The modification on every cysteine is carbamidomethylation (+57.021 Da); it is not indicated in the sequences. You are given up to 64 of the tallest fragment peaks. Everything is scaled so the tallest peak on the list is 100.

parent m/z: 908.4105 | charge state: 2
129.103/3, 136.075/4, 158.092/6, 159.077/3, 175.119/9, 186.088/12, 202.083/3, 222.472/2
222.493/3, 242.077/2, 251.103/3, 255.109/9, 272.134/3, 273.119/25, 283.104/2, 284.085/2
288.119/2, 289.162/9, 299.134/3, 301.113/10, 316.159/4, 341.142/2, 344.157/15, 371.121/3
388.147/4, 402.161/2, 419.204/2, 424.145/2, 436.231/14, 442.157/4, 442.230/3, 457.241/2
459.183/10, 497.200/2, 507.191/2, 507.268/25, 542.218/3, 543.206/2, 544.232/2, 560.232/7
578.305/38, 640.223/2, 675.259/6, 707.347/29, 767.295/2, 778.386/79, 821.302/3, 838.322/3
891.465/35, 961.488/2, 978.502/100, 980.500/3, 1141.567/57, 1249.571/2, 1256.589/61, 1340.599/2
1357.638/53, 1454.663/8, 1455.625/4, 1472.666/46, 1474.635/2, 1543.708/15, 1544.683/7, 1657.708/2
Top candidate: ESEQSNYSM(+15.99)HPVVHR
Posterior probability: 90%
Next best: none close
PTMs: oxidation on M9; Molecular formula: C75H114N24O27S; Intensity explained: 30%; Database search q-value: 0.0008
Ions assigned: 175.119: y1 +R | 891.465: y7 | 978.502: y8 +S | 1141.567: y9 +Y | 675.259: b6 | 838.322: b7 +Y | 158.092: y1-NH3 | 543.206: b5-H2O | 821.302: b7-NH3 | 459.183: int. EQSN | 136.075: Imm-Y

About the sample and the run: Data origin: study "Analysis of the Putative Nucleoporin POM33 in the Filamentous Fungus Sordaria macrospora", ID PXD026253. In terms of species, the sample is from Sordaria macrospora. Sample details: material: mycelium; medium: biomalt maize medium (BMM), liquid; time: 3 days growth; extract: anti-TagRFP-T pulldown, in-gel tryptic digest. The protein sample was treated with trypsin for digestion. Run on Q Exactive HF. Fragment peaks have been charge-reduced to 1+ wherever their charge could be determined.